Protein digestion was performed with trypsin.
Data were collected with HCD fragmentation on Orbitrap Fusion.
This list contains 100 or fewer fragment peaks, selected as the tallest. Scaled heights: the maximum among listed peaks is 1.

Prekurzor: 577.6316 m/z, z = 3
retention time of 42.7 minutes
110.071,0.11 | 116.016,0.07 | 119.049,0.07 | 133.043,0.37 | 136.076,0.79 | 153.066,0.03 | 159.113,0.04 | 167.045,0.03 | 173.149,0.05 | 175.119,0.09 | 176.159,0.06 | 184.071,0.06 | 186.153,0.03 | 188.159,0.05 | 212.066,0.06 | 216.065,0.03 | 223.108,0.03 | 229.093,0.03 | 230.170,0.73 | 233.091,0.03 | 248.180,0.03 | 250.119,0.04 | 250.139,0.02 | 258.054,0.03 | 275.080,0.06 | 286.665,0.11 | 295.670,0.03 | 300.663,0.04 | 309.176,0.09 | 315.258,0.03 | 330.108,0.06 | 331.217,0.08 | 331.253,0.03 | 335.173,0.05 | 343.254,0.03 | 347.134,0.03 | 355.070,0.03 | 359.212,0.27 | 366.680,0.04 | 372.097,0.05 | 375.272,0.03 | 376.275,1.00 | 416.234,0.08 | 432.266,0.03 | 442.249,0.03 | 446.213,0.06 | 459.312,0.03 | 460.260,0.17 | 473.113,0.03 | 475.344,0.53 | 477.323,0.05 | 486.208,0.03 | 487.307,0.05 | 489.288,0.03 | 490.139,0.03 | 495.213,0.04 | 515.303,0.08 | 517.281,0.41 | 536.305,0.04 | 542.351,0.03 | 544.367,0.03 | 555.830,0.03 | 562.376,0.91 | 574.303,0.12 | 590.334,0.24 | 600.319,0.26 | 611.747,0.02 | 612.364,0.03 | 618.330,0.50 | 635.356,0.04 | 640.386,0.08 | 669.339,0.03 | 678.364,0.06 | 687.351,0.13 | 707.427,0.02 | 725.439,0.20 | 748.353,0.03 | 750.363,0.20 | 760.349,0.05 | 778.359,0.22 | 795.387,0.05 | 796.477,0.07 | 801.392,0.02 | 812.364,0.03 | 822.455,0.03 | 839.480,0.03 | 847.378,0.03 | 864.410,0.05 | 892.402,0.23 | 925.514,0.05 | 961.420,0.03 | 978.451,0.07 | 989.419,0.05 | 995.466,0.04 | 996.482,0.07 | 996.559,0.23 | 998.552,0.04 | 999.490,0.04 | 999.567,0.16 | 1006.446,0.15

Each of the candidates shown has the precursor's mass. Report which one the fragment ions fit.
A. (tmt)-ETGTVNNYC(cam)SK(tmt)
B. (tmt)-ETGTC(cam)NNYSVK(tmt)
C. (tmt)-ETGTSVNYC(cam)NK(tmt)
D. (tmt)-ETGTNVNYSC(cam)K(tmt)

B
Matched ions (b and y): 5 for A, 12 for B, 5 for C and 6 for D.

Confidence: confident, 99%
Matched peaks: 376.275 (y1); 562.376 (y3); 136.076 (imm Y); 230.170 (tag ion); 475.344 (y2); 618.330 (b4); 517.281 (b3); 133.043 (imm C(cam)); 359.212 (b1); 600.319 (b4-H2O); 590.334 (a4); 892.402 (b6); 778.359 (b5); 725.439 (y4); 750.363 (a5); 460.260 (b2); 1006.446 (b7); 331.217 (a1); 978.451 (a7); 275.080 (internal C(cam)N); 989.419 (b7-NH3); 760.349 (b5-H2O); 864.410 (a6); 442.249 (b2-H2O); 839.480 (y5); 229.093 (internal NN); 489.288 (a3); 432.266 (a2); 544.367 (y3-H2O); 822.455 (y5-NH3); 707.427 (y4-H2O)